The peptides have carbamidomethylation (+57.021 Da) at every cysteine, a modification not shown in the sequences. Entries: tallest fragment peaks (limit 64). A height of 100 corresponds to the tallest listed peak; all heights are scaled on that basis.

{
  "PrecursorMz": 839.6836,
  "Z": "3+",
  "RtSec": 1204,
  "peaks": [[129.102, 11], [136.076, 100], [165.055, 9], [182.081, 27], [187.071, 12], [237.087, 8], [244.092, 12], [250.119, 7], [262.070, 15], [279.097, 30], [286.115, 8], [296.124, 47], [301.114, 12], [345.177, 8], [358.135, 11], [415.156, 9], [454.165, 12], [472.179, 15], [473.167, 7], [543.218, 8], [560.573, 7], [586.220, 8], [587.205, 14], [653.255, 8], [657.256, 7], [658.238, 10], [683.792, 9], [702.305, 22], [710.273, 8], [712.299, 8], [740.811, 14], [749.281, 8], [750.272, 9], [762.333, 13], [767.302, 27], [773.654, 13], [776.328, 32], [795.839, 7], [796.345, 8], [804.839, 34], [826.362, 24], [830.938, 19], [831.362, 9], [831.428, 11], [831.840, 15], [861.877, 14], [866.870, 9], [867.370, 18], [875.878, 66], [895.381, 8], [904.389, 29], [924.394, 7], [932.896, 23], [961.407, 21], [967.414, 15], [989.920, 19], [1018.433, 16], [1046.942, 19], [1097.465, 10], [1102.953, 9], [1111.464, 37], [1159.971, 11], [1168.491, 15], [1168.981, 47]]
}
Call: KTDNAGDQHGGGGGGGGGAGAAGGGGGGENY, 99%
Calculated monoisotopic mass: 2516.0297 Da
Precursor error: -0.3 ppm
Intensity explained: 72%
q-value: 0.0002
From protein: Heterogeneous nuclear ribonucleoprotein L (HNRNPL, P14866)
Species: Homo sapiens
Neutral mass: 2516.029 Da
Residues the ladder does not order: K1-D3, N4-D7, Q8-H9
Ions assigned: 182.08: y1 +Y, 296.12: y2 +N, 653.26: y7, 710.27: y8 +G, 767.30: y9 +G, 345.18: b3 +KTD, 702.31: b7, 967.41: b9 +QH, 683.79: b16++, 712.30: b17++ +G, 740.81: b18++ +G, 776.33: b19++ +A, 804.84: b20++ +G, 875.88: b22++ +AA, 904.39: b23++ +G, 932.90: b24++ +G, 961.41: b25++ +G, 989.92: b26++ +G, 1018.43: b27++ +G, 1046.94: b28++ +G, 1111.46: b29++ +E, 1168.49: b30++ +N, 279.10: y2-NH3, 749.28: y9-H2O, 750.27: y9-NH3, 795.84: b20-H2O++, 831.84: b21-NH3++, 866.87: b22-H2O++, 867.37: b22-NH3++, 895.38: b23-H2O++, 924.39: b24-NH3++, 1102.95: b29-NH3++, 1159.97: b30-NH3++, 187.07: int. GE, 244.09: int. DQ, 301.11: int. DNA, 358.14: int. DNAG, 136.08: Imm-Y, 796.35: b20-H2O++ M+1

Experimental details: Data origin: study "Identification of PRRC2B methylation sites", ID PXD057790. Species of origin: Homo sapiens. Sample conditions: strain: HEK 293T; extract: chymotrypsin digest. Digestion of the proteins employed chymotrypsin. Instrument used: Q Exactive. Fragmentation used: HCD.